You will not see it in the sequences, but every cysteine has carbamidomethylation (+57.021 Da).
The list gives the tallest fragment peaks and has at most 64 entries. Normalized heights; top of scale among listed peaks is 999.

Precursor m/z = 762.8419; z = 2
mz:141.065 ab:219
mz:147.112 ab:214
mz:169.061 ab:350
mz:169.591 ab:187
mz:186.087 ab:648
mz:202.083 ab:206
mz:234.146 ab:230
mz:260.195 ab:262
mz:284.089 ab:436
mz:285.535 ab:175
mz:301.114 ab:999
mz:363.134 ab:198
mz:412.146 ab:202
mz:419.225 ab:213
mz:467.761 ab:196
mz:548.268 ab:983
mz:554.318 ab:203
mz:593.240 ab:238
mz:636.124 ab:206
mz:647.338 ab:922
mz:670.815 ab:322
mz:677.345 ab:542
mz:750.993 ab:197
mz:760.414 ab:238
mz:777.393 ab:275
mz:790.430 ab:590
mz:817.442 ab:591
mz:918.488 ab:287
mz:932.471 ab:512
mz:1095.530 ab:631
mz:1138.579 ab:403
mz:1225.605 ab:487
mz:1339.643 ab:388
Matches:
1. EGDQYDGIVENASK - 0.99
Elemental formula: C63H97N17O27
Theoretical neutral mass: 1523.6740 Da
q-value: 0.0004
From protein: rRNA biogenesis protein RRP5 (let-716, Q18038)
Protein positions: 1289-1302
Taxon: Caenorhabditis elegans
Neutral mass: 1523.669 Da
Residues whose order the peaks leave open: E1-Q4, N11-A12
Fragment matches:
mz:141.065 ab:219 "unassigned"
mz:147.112 ab:214 "y1"
mz:169.061 ab:350 "b2-H2O"
mz:169.591 ab:187 "unassigned"
mz:186.087 ab:648 "internal-NA"
mz:202.083 ab:206 "unassigned"
mz:234.146 ab:230 "y2"
mz:260.195 ab:262 "unassigned"
mz:284.089 ab:436 "b3-H2O"
mz:285.535 ab:175 "unassigned"
mz:301.114 ab:999 "internal-GDQ"
mz:363.134 ab:198 "unassigned"
mz:412.146 ab:202 "b4-H2O"
mz:419.225 ab:213 "y4"
mz:467.761 ab:196 "unassigned"
mz:548.268 ab:983 "y5"
mz:554.318 ab:203 "unassigned"
mz:593.240 ab:238 "unassigned"
mz:636.124 ab:206 "unassigned"
mz:647.338 ab:922 "y6"
mz:670.815 ab:322 "unassigned"
mz:677.345 ab:542 "unassigned"
mz:750.993 ab:197 "unassigned"
mz:760.414 ab:238 "y7"
mz:777.393 ab:275 "unassigned"
mz:790.430 ab:590 "unassigned"
mz:817.442 ab:591 "y8"
mz:918.488 ab:287 "unassigned"
mz:932.471 ab:512 "y9"
mz:1095.530 ab:631 "y10"
mz:1138.579 ab:403 "unassigned"
mz:1225.605 ab:487 "unassigned"
mz:1339.643 ab:388 "unassigned"

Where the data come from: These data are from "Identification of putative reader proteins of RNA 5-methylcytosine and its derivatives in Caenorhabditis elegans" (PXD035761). The sample under study is from Caenorhabditis elegans. The sample: material: whole worm lysate, RNA bait pulldown; time: gravid adult; medium: NGM plates with E. coli HB101. Proteins were cut into peptides with trypsin. Note that the instrument was Q Exactive. Processing: isotope clusters collapsed and converted to charge 1; other peaks left as measured.